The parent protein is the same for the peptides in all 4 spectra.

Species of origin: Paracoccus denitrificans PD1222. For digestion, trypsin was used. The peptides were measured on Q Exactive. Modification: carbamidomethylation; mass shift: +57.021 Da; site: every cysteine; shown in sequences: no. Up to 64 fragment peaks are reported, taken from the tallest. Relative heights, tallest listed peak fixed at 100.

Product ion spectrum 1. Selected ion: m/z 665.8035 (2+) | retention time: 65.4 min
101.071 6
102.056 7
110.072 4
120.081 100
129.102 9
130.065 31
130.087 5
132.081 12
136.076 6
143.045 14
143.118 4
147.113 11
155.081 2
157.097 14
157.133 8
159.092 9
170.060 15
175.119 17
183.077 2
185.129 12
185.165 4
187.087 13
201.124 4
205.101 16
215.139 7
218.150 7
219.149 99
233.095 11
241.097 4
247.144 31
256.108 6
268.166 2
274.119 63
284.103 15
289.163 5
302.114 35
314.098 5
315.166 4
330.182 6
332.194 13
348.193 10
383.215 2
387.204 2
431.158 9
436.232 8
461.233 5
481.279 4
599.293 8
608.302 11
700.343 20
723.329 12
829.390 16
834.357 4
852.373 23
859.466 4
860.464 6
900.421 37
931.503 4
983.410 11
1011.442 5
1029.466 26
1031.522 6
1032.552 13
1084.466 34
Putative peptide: FVTMEDFENAK
Posterior probability: 0.99
Matched peaks: 147.113: y1, 218.150: y2, 332.194: y3, 461.233: y4, 608.302: y5, 723.329: y6, 852.373: y7, 983.410: y8, 1084.466: y9, 247.144: b2, 348.193: b3, 129.102: y1-H2O, 130.087: y1-NH3, 201.124: y2-NH3, 315.166: y3-NH3, 834.357: y7-H2O, 330.182: b3-H2O, 219.149: a2, 205.101: internal-TM-CO, 233.095: internal-TM, 102.056: Imm-E, 120.081: Imm-F

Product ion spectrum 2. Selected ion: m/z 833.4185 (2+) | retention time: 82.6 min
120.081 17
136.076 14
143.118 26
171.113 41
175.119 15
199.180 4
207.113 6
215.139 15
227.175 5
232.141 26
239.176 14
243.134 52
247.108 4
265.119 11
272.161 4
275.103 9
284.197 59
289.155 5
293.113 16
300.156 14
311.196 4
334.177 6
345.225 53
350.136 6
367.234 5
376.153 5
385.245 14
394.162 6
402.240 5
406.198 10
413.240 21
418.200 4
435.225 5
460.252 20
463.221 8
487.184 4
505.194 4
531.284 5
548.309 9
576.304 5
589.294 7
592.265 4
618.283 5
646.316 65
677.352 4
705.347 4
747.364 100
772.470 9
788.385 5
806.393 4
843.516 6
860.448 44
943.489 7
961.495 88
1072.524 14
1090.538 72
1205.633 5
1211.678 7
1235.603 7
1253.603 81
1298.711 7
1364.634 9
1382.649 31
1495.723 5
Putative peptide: GLLEYETLTGEDIGR
Posterior probability: 0.99
Matched peaks: 175.119: y1, 232.141: y2, 345.225: y3, 460.252: y4, 589.294: y5, 646.316: y6, 747.364: y7, 860.448: y8, 961.495: y9, 1090.538: y10, 1253.603: y11, 1382.649: y12, 1495.723: y13, 171.113: b2, 284.197: b3, 413.240: b4, 576.304: b5, 705.347: b6, 806.393: b7, 943.489: y9-H2O, 1072.524: y10-H2O, 1235.603: y11-H2O, 1364.634: y12-H2O, 788.385: b7-H2O, 143.118: a2, 385.245: a4, 548.309: a5, 677.352: a6, 199.180: internal-LL-CO, 215.139: internal-TL, 227.175: internal-LL, 243.134: internal-LE, 265.119: internal-EY-CO, 272.161: internal-LTG, 275.103: internal-EY-H2O, 293.113: internal-EY, 376.153: internal-YET-H2O, 394.162: internal-YET, 406.198: internal-LEY, 136.076: Imm-Y

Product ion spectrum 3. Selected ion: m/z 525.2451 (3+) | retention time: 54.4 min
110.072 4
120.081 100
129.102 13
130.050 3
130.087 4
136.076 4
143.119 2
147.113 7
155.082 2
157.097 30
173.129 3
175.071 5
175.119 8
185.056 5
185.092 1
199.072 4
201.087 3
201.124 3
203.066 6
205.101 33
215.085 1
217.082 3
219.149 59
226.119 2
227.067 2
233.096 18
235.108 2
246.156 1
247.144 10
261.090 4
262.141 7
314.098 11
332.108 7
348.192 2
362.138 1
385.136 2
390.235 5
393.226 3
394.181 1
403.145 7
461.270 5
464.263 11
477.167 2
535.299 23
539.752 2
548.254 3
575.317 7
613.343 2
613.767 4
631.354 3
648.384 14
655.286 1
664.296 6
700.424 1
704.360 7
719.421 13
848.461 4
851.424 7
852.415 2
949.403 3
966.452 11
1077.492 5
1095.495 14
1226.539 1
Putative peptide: FVTMEDFENAKDK
Posterior probability: 0.99
Matched peaks: 147.113: y1, 262.141: y2, 390.235: y3, 461.270: y4, 575.317: y5, 704.360: y6, 851.424: y7, 966.452: y8, 1095.495: y9, 548.254: y9^2, 1226.539: y10, 613.767: y10^2, 664.296: y11^2, 247.144: b2, 348.192: b3, 129.102: y1-H2O, 130.087: y1-NH3, 1077.492: y9-H2O, 655.286: y11-H2O^2, 219.149: a2, 173.129: internal-VT-CO, 201.124: internal-VT, 205.101: internal-TM-CO, 215.085: internal-TM-H2O, 233.096: internal-TM, 261.090: internal-ME, 362.138: internal-TME, 477.167: internal-TMED, 120.081: Imm-F
Further peaks fit a co-eluting peptide: DSEALAAFAR, 2+, precursor 525.76. Ions: 175.119: y1, 203.066: b2, 246.156: y2, 332.108: b3, 393.226: y3, 403.145: b4, 464.263: y4, 535.299: y5, 648.384: y6, 719.421: y7, 848.461: y8

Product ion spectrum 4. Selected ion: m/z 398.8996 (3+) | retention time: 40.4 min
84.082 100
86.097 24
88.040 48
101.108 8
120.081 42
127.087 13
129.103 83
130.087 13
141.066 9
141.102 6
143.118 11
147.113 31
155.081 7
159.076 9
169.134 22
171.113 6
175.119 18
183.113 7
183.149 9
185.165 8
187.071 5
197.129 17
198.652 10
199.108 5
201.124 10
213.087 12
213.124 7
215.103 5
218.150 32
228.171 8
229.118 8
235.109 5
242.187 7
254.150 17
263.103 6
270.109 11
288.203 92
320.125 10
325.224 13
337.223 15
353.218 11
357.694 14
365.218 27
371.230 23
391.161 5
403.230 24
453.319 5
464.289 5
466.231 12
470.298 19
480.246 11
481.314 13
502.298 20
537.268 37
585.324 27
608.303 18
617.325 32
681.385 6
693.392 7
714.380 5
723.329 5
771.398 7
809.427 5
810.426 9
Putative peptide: KVPVGPDVDLR
Posterior probability: 0.99
Matched peaks: 175.119: y1, 288.203: y2, 403.230: y3, 502.298: y4, 617.325: y5, 714.380: y6, 357.694: y6^2, 771.398: y7, 228.171: b2, 325.224: b3, 481.314: b5, 693.392: b7, 464.289: b5-NH3, 101.108: a1, 453.319: a5, 254.150: internal-PVG, 270.109: internal-GPD, 353.218: internal-VPVG, 466.231: internal-PVGPD, 84.082: Imm-K-NH3, 86.097: Imm-L/I, 88.040: Imm-D
Further peaks fit a co-eluting peptide: KLEVDAGDFAK, 3+, precursor 398.21. Ions: 147.113: y1, 218.150: y2, 242.187: b2, 365.218: y3, 371.230: b3, 470.298: b4, 480.246: y4, 537.268: y5, 585.324: b5, 608.303: y6, 723.329: y7

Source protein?
ATP-dependent zinc metalloprotease FtsH (ftsH, A1AZV8).

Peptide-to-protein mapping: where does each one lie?
KVPVGPDVDLR (339-349), FVTMEDFENAK (381-391), FVTMEDFENAKDK (381-393), GLLEYETLTGEDIGR (576-590).

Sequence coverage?
Residues covered: 39; residues in the protein: 631; coverage: 6%.